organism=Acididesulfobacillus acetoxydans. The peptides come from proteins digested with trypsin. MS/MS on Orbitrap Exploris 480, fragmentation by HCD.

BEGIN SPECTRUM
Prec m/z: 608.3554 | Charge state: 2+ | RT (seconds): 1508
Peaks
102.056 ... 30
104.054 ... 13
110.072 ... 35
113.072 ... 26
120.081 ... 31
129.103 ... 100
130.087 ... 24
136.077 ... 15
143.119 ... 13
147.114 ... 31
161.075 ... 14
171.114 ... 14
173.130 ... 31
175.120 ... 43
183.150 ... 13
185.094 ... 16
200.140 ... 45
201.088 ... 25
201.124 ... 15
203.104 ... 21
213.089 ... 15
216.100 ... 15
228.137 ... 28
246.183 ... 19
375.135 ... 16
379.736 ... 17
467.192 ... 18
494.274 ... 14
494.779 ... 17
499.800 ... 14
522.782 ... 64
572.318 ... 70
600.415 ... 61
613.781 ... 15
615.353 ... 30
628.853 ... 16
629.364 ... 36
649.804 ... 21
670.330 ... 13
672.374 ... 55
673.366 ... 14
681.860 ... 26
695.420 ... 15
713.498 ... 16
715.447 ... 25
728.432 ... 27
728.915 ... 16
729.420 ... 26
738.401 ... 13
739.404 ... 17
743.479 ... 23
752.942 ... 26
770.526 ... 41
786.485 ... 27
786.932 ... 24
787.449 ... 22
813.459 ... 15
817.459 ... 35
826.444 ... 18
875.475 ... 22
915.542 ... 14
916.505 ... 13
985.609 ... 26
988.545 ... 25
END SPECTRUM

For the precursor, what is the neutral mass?
Applying (m/z − 1.00728) × 2 yields 1214.696 Da.

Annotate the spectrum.
102.056: a1 | 129.103: y1-H2O | 130.087: y1-NH3 | 147.114: y1 | 203.104: a2 | 213.089: b2-H2O | 246.183: y2 | 600.415: y6 | 713.498: y7 | 770.526: y8 | 985.609: y11

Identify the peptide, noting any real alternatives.
1. ETGGTGIGLALVK	confident

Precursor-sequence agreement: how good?
Calculated m/z 608.3508 implies an error of +7.6 ppm.

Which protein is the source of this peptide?
histidine kinase (DEACI_1294, A0A8S0WX05), residues 420 to 432.

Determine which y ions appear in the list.
y1, y2, y6, y7, y8 and y11.

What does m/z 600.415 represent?
The signal at m/z 600.415 corresponds to y6, namely the last 6 residues (GLALVK), charge 1+.